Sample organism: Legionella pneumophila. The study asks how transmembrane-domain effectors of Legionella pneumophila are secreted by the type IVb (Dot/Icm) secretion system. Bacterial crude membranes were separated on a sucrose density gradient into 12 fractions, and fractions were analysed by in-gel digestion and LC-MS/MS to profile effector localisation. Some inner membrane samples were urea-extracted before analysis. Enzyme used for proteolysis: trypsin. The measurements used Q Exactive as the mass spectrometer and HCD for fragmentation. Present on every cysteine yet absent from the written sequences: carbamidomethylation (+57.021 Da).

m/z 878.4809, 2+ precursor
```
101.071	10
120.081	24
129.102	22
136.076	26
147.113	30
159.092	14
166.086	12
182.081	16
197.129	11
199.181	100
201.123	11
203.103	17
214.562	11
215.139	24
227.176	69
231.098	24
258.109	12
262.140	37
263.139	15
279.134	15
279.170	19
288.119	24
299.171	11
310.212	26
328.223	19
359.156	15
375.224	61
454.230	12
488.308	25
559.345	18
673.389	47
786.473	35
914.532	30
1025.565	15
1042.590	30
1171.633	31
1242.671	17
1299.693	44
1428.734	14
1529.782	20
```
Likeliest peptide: LITEGAEQQINAILDK
Estimated confidence: firm
Other candidates: none in contention
Formula: C76H130N20O27 | Calculated mass: 1754.9414 Da | Error: +3.3 ppm | Share of listed intensity explained: 83% | Bonds covered: 14 of 15 | Observed mass: 1754.947 Da
Fragment matches: 147.11 y1, 262.14 y2, 375.22 y3, 488.31 y4, 559.35 y5, 673.39 y6, 786.47 y7, 914.53 y8, 1042.59 y9, 1171.63 y10, 1242.67 y11, 1299.69 y12, 1428.73 y13, 1529.78 y14, 227.18 b2, 328.22 b3, 129.10 y1-H2O, 1025.57 y9-NH3, 310.21 b3-H2O, 199.18 a2, 197.13 IT-H2O internal, 203.10 TE-CO internal, 215.14 IT internal, 231.10 TE internal, 258.11 EQ internal, 288.12 TEG internal, 299.17 INA internal, 359.16 TEGA internal, 101.07 immonium Q